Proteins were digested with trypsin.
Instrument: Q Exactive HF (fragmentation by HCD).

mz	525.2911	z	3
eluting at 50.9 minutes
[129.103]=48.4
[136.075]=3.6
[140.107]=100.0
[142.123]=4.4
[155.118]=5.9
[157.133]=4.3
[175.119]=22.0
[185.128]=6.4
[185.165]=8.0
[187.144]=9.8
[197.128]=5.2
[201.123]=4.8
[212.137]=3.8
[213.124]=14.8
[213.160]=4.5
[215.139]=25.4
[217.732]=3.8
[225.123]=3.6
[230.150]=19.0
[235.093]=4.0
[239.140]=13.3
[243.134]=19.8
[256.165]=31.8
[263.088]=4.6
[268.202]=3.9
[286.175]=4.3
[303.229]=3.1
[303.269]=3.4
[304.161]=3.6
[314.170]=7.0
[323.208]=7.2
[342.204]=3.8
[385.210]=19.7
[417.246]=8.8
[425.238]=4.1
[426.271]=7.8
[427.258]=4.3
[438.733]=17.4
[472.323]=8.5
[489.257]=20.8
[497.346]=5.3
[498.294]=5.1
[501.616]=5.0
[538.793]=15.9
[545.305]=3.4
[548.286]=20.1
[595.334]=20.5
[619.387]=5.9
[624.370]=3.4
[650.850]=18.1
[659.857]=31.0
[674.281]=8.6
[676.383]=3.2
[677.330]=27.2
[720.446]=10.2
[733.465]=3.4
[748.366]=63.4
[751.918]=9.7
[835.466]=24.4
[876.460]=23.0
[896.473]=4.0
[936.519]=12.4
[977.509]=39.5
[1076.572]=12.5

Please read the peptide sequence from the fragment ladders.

Precursor at m/z 525.2911 and 3+, hence neutral mass 1572.851 Da.

The y ions, taken from the C-terminus, build up from water plus a proton (19.018):
y1 175.119: +156.101 = R
y2 304.161: +129.042 = E
y3 417.246: +113.085 = L/I
y4 548.286: +131.040 = M
y5 677.330: +129.044 = E
y6 748.366: +71.036 = A
y7 876.460: +128.094 = K
y8 977.509: +101.049 = T
y9 1076.572: +99.063 = V
MH+ minus the last y ion: 497.29 = a stretch that the mass alone does not identify

b fragments, read from the N-terminus, starting with one proton (1.007):
b2 256.165: +255.158 = a gap that may be R + V (this step gives no order)
b3 385.210: +129.045 = E
b4 498.294: +113.084 = L/I

From these steps alone: {255.158}ELVTKAEMLER. Each L may be isoleucine.

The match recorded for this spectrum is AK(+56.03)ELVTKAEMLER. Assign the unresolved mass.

Gap 255.158 -> AK(+56.03) (255.158)
Total: 1572.855 Da calculated, 1572.851 Da from the precursor.

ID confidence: fairly confident
Assigned peaks:
* 175.12 = y1 +R
* 304.16 = y2 +E
* 417.25 = y3 +L
* 548.29 = y4 +M
* 677.33 = y5 +E
* 748.37 = y6 +A
* 876.46 = y7 +K
* 438.73 = y7²⁺
* 977.51 = y8 +T
* 489.26 = y8²⁺
* 1076.57 = y9 +V
* 538.79 = y9²⁺
* 595.33 = y10²⁺ +L
* 659.86 = y11²⁺ +E
* 751.92 = y12²⁺ +K(+56.03)
* 501.62 = y12³⁺
* 256.17 = b2 +AK(+56.03)
* 385.21 = b3 +E
* 498.29 = b4 +L
* 650.85 = y11-H2O²⁺
* 239.14 = b2-NH3
* 185.17 = int(LV-CO)
* 201.12 = int(VT)
* 212.14 = int(TK-H2O)
* 213.16 = int(LV)
* 215.14 = int(EL-CO)
* 225.12 = int(EL-H2O)
* 230.15 = int(TK)
* 243.13 = int(EL)
* 286.18 = int(K(+56.03)E-CO)
* 314.17 = int(K(+56.03)E)
* 342.20 = int(ELV)
* 427.26 = int(K(+56.03)EL)